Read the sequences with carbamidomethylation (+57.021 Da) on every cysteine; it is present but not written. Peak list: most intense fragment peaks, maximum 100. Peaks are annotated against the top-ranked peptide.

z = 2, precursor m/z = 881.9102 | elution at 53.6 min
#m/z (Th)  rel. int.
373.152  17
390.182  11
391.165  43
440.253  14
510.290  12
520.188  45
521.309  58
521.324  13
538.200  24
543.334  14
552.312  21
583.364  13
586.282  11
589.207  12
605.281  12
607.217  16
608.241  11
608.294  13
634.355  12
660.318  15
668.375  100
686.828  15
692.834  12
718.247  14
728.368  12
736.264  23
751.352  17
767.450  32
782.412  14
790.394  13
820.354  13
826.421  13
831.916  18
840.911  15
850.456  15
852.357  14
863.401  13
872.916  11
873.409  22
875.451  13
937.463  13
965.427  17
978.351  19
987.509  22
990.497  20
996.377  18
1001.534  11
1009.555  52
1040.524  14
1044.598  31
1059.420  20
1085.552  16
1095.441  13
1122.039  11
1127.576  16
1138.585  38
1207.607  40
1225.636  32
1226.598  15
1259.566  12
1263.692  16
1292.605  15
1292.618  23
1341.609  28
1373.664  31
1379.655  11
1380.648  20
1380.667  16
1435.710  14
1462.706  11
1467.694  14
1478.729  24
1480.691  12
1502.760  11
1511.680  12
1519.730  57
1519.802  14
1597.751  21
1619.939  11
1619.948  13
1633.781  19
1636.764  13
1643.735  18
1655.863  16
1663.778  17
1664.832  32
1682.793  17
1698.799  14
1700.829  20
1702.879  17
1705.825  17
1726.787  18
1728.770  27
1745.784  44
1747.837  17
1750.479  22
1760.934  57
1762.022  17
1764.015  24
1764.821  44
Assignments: b3-H2O 373.15, b3 391.17, b4-H2O 520.19, y4 521.31, b4 538.20, b5-H2O 607.22, y5 668.38, y11++ 686.83, b6-H2O 736.26, y12-H2O++ 751.35, y6 767.45, precursor-H2O++ 872.92, precursor-NH3++ 873.41, b8-H2O 978.35, b8 996.38, y8 1009.56, b9 1095.44, y9 1138.59, y10-H2O 1207.61, y10 1225.64, y12 1519.73, y13 1633.78
Possible identities:
* ENFM[+15.9949]SEQNVFNFLK (99%)
PTMs: oxidation on M4
Calculated monoisotopic mass: 1761.8032 Da
Precursor error: +1.5 ppm
Explained intensity: 34%
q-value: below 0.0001
Taxon: Chryseobacterium nematophagum
Observed mass: 1761.806 Da
Residues whose order the peaks leave open: Q7-N8, N11-K14

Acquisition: The origin of the sample is Chryseobacterium nematophagum. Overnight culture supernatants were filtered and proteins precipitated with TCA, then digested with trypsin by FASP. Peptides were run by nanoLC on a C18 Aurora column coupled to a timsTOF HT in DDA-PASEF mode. Sample details: material: culture supernatant (secreted proteins); time: overnight culture; extract: TCA precipitation. For digestion, trypsin was used. Spectra from timsTOF HT.